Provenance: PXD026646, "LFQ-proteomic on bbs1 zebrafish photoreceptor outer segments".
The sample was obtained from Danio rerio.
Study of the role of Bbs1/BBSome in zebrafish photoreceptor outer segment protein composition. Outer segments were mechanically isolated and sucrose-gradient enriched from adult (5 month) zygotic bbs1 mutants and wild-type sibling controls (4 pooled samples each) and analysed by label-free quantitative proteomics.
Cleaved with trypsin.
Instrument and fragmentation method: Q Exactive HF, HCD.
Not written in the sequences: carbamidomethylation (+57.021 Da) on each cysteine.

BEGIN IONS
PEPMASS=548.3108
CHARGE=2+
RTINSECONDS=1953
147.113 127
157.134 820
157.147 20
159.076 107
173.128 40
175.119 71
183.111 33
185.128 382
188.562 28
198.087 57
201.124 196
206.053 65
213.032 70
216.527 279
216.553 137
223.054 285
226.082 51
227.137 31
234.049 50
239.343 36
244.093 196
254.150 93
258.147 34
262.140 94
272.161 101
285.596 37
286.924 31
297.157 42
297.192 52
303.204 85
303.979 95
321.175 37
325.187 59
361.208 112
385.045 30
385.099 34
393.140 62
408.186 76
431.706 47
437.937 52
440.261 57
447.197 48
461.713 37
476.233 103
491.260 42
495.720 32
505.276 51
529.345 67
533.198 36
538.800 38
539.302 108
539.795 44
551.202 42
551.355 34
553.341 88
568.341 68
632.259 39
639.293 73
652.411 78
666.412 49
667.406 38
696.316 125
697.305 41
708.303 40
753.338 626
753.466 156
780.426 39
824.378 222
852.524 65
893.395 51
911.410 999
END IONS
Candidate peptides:
  ENVTVLHGVK 0.90
Molecular formula: C48H82N14O15; Calculated mass: 1094.6084 Da; Error: -1.2 ppm; Intensity explained: 14%; Backbone bonds with an ion: 7 of 9; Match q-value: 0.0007; Measured neutral mass: 1094.607 Da; Order not fixed by the main ion series: E1-N2, G8-V9
Peaks accounted for:
- 147.113: y1
- 226.082: b2-H2O
- 244.093: b2
- 303.204: y3
- 440.261: y4
- 539.302: precursor-H2O++
- 539.795: precursor-NH3++
- 553.341: y5
- 652.411: y6
- 753.466: y7
- 852.524: y8